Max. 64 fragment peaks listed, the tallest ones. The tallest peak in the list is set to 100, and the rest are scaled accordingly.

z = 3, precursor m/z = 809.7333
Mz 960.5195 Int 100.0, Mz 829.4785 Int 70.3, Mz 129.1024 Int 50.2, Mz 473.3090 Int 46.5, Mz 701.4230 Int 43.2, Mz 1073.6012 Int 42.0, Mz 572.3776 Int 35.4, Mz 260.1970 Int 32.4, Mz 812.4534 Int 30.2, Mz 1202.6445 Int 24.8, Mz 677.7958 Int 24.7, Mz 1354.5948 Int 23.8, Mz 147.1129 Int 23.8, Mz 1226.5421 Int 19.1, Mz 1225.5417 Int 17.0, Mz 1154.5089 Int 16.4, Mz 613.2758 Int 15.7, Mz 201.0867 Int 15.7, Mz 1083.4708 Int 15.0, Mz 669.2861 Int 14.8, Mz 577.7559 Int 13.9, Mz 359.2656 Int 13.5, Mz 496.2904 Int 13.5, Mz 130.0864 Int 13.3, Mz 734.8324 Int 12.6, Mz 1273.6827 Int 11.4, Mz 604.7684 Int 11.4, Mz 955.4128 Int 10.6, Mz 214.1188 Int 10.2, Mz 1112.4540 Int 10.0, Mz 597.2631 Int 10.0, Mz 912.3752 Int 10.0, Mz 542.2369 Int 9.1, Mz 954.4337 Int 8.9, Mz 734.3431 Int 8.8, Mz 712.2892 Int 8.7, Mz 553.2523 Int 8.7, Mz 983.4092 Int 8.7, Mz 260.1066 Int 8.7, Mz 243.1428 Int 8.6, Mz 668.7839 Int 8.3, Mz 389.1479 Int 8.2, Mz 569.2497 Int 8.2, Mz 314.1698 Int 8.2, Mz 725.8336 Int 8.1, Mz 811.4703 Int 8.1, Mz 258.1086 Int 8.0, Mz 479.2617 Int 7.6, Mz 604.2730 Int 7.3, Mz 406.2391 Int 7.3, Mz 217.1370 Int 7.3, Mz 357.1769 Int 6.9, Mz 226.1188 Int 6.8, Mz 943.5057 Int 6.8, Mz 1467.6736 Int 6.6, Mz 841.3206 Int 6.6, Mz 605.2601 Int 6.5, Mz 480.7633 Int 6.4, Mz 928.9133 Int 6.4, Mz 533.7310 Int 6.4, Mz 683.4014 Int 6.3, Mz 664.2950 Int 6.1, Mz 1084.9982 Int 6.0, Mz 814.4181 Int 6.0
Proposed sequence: KNPGVGNGDDEAAELMQQ[+0.9840]VNVLK
Posterior probability: 0.98
Other candidates: none
Theoretical neutral mass: 2426.1748 Da; Bonds covered: 15 of 22; Organism: Homo sapiens; Precursor neutral mass: 2426.178 Da; Order not fixed by the main ion series: K1-N2, P3-V5, G6-D10
Fragment annotation:
147.1129: y1
260.1970: y2
359.2656: y3
473.3090: y4
572.3776: y5
701.4230: y6
829.4785: y7
960.5195: y8
480.7633: y8²⁺
1073.6012: y9
1202.6445: y10
1273.6827: y11
243.1428: b2
496.2904: b5
954.4337: b10
1083.4708: b11
542.2369: b11²⁺
1154.5089: b12
577.7559: b12²⁺
1225.5417: b13
613.2758: b13²⁺
1354.5948: b14
677.7958: b14²⁺
1467.6736: b15
734.3431: b15²⁺
129.1024: y1-H2O
130.0864: y1-NH3
812.4534: y7-NH3
226.1188: b2-NH3
479.2617: b5-NH3
533.7310: b11-NH3²⁺
569.2497: b12-NH3²⁺
604.2730: b13-H2O²⁺
604.7684: b13-NH3²⁺
669.2861: b14-NH3²⁺
725.8336: b15-NH3²⁺
201.0867: int EA
214.1188: int VN
258.1086: int QQ[+0.9840]
260.1066: int MQ
314.1698: int AEL
357.1769: int QQ[+0.9840]V
389.1479: int MQQ[+0.9840]
1226.5421: b13 isotope

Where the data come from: The sample was sourced from Homo sapiens. The protein sample was treated with trypsin for digestion. MS2 fragmentation method: HCD.